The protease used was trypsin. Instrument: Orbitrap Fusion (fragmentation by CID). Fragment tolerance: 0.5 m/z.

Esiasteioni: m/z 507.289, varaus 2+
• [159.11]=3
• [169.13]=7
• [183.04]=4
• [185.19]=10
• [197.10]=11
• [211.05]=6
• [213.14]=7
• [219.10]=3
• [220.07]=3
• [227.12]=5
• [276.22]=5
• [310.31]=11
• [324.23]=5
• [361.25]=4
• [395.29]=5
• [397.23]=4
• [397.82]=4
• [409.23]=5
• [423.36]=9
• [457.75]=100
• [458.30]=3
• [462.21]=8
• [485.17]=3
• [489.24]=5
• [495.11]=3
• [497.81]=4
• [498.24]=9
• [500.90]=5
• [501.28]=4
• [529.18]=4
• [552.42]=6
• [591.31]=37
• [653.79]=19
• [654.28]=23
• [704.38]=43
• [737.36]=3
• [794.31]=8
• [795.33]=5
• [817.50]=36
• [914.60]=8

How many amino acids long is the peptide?
It has 8 residues.

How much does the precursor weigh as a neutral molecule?
1012.563 Da, i.e. (m/z − 1.00728) × 2.

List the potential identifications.
VPIIETWR - almost certain

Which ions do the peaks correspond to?
mz,ion
361.25,y2
462.21,y3
591.31,y4
704.38,y5
817.50,y6
409.23,y6++
914.60,y7
457.75,y7++
197.10,b2
310.31,b3
423.36,b4
552.42,b5
169.13,a2
498.24,precursor-H2O++
159.11,imm(W)

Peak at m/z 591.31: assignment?
The peak at m/z 591.31 is assigned to y4, which represents the last 4 residues (ETWR), charge 1+.

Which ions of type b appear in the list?
b2, b3, b4 and b5.